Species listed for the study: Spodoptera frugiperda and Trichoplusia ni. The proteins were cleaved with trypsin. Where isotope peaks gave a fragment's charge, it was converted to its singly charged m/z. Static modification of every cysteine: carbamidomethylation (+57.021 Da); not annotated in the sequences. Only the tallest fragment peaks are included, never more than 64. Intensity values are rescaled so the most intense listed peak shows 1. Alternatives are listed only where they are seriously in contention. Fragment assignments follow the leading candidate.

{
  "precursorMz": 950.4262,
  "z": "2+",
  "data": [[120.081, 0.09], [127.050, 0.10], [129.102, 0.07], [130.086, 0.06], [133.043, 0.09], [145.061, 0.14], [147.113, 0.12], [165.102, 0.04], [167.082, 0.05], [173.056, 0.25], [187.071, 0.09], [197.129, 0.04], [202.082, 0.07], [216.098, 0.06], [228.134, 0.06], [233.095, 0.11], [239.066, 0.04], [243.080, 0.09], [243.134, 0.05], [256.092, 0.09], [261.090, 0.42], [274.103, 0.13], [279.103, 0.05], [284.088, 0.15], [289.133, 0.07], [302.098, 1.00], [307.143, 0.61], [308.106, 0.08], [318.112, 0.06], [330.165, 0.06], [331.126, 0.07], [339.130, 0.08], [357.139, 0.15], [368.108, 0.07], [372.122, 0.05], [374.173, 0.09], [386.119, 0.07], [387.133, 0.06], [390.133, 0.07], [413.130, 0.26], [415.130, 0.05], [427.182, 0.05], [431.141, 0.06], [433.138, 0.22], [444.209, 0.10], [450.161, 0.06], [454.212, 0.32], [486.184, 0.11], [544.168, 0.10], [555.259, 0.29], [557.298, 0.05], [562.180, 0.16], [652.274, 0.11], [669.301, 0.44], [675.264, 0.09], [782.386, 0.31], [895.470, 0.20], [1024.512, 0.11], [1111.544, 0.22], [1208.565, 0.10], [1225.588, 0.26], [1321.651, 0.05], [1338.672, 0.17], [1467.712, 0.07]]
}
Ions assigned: {"120.081": "imm(F)", "129.102": "y1-H2O", "130.086": "y1-NH3", "133.043": "imm(C(cam))", "145.061": "a2", "147.113": "y1", "173.056": "b2", "187.071": "int. GE", "202.082": "int. NS", "216.098": "int. NT", "228.134": "int. LN", "233.095": "int. EM-CO", "243.080": "int. EM-H2O", "243.134": "int. EL", "261.090": "int. EM", "274.103": "a3", "284.088": "b3-H2O", "289.133": "y2-H2O", "302.098": "b3", "307.143": "y2", "308.106": "int. FC", "318.112": "int. GEM", "330.165": "int. SEL", "331.126": "int. NSE", "372.122": "int. EME-H2O", "374.173": "int. MEL", "390.133": "int. EME", "415.130": "b4-H2O", "433.138": "b4", "444.209": "int. ELNS", "454.212": "y3", "544.168": "b5-H2O", "555.259": "y4", "562.180": "b5", "652.274": "y5-NH3", "669.301": "y5", "675.264": "b6", "782.386": "y6", "895.470": "y7", "1024.512": "y8", "1111.544": "y9", "1208.565": "y10-NH3", "1225.588": "y10", "1321.651": "y11-NH3", "1338.672": "y11", "1467.712": "y12"}
Best candidate: N[Deamidated]GEMELNSELLNTFCK (confident)
Modified residues: deamidation on N1; Elemental formula: C79H126N20O30S2; Theoretical neutral mass: 1898.8390 Da; Mass error: -0.6 ppm; Explained intensity: 84%; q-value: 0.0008; Taxon: Spodoptera frugiperda; Order taken from the database: N1-G2